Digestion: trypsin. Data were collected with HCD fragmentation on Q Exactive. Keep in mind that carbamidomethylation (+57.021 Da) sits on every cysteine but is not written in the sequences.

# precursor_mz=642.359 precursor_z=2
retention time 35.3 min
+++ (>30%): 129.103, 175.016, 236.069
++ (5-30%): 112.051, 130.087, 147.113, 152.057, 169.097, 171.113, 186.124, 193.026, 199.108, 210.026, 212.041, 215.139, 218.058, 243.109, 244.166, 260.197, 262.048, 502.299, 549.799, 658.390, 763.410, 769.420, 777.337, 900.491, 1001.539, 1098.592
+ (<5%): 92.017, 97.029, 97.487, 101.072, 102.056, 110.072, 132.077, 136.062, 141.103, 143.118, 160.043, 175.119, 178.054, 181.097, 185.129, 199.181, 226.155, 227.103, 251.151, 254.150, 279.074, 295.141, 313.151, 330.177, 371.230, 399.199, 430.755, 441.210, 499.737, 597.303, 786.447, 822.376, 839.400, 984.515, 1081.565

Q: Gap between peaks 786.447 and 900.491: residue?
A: The gap amounts to 114.044; the matching residue is asparagine (N) at residue mass 114.043.

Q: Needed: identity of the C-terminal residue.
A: It is lysine (K).

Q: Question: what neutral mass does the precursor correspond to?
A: Take the m/z, subtract 1.00728, multiply what remains by 2, and you get 1282.703 Da.

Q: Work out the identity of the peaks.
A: 147.11: y_1, 260.20: y_2, 502.30: y_4, 658.39: y_6, 786.45: y_7, 900.49: y_8, 1001.54: y_9, 1098.59: y_10, 549.80: y_10^2, 186.12: b_2, 129.10: y_1-18, 130.09: y_1-17, 371.23: y_3-17, 769.42: y_7-17, 984.52: y_9-17, 1081.57: y_10-17, 169.10: b_2-17, 295.14: int(PTN-18), 313.15: int(PTN), 399.20: int(NQGV), 441.21: int(PTNQ), 597.30: int(PTNQGV), 101.07: imm(Q)

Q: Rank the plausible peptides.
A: GKPTNQGVNQLK
Confidence in the match: firm, 99%